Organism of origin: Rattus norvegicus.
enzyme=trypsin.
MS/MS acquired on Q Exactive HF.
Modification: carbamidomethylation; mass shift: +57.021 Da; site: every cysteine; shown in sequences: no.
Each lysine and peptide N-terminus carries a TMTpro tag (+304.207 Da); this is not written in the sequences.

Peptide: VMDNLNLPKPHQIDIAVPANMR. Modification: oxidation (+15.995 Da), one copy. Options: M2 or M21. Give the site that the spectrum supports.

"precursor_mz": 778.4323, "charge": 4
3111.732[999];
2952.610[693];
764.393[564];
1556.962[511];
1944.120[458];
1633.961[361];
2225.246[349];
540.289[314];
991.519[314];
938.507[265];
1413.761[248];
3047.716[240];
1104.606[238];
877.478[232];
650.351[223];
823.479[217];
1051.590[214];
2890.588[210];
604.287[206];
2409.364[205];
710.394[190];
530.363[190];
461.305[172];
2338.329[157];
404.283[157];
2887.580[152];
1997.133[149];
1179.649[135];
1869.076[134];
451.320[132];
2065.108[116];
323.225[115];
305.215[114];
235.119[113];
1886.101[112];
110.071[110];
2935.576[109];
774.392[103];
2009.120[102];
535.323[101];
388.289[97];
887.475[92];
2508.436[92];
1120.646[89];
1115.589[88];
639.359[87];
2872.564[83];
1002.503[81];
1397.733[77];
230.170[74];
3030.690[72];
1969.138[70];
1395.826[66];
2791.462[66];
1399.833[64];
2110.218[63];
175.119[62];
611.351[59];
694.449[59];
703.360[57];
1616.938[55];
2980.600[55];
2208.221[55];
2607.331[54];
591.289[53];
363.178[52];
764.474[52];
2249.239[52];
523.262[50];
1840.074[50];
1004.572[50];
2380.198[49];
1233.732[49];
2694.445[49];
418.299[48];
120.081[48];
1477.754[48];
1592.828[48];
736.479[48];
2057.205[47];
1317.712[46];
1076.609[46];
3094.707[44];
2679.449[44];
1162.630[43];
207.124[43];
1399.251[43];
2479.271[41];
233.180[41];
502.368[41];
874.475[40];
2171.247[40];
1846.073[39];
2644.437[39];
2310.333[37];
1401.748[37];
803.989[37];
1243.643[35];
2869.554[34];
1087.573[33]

Agreement with b4 at 764.393, b6 at 991.519 and b9 at 1633.961 is found for M21 but not for M2. The site is M21: VMDNLNLPKPHQIDIAVPANM[+15.9949]R.

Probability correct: 99%
Explained peaks: {"110.071": "immonium H", "175.119": "y1", "305.215": "intact tag", "363.178": "int. PHQ", "404.283": "b1", "535.323": "b2", "540.289": "y5-CH4SO", "591.289": "int. PHQID", "604.287": "y5", "639.359": "y6-CH4SO", "650.351": "b3", "703.360": "y6", "710.394": "y7-CH4SO", "764.393": "b4", "764.474": "int. PKPH", "774.392": "y7", "823.479": "y8-CH4SO", "877.478": "b5", "887.475": "y8", "938.507": "y9-CH4SO", "991.519": "b6", "1002.503": "y9", "1051.590": "y16-H2O 2+", "1076.609": "a7", "1087.573": "b7-NH3", "1104.606": "b7", "1115.589": "y10", "1179.649": "y11-CH4SO", "1243.643": "y11", "1413.761": "y13-CH4SO", "1477.754": "y13", "1616.938": "b9-NH3", "1633.961": "b9", "1846.073": "y14-CH4SO"}